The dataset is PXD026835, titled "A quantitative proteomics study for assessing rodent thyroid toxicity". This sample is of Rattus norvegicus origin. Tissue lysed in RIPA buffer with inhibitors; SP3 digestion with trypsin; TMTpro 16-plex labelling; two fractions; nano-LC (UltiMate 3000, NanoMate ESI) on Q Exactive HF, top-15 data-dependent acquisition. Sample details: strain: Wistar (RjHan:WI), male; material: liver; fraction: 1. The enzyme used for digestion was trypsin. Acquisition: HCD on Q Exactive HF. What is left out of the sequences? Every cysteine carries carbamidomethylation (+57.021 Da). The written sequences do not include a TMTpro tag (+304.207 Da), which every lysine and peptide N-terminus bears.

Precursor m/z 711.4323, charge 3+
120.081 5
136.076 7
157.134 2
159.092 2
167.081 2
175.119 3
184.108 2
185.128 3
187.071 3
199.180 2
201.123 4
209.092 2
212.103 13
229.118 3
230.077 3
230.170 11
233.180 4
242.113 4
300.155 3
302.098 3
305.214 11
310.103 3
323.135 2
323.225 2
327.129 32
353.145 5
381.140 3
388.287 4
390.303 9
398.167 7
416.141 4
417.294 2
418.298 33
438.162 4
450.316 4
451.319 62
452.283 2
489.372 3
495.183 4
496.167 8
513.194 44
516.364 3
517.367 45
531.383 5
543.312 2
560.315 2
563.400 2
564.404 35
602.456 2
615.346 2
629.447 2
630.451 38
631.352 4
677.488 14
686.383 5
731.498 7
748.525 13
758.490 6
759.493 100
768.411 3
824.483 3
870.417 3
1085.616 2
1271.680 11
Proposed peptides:
  LVLEPNDADIALLK - 0.99
Molecular formula: C85[13C]14H168N18[15N]4O28 | Precursor mass error: +0.1 ppm | Intensity explained: 80% | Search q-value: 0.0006 | Neutral mass: 2131.275 Da
Annotated peaks:
* 157.134 = int. IA-CO
* 184.108 = int. PN-CO
* 185.128 = int. IA
* 187.071 = int. DA
* 201.123 = int. DI-CO
* 212.103 = int. PN
* 229.118 = int. DI
* 230.077 = int. ND
* 300.155 = int. ADI
* 302.098 = int. DAD
* 305.214 = intact tag
* 327.129 = int. PND
* 390.303 = a1
* 398.167 = int. PNDA
* 416.141 = int. NDAD
* 418.298 = b1
* 451.319 = y1
* 489.372 = a2
* 513.194 = int. PNDAD
* 517.367 = b2
* 564.404 = y2
* 602.456 = a3
* 630.451 = b3
* 677.488 = y3
* 731.498 = y4-NH3
* 748.525 = y4
* 759.493 = b4
* 1085.616 = b7
* 1271.680 = b9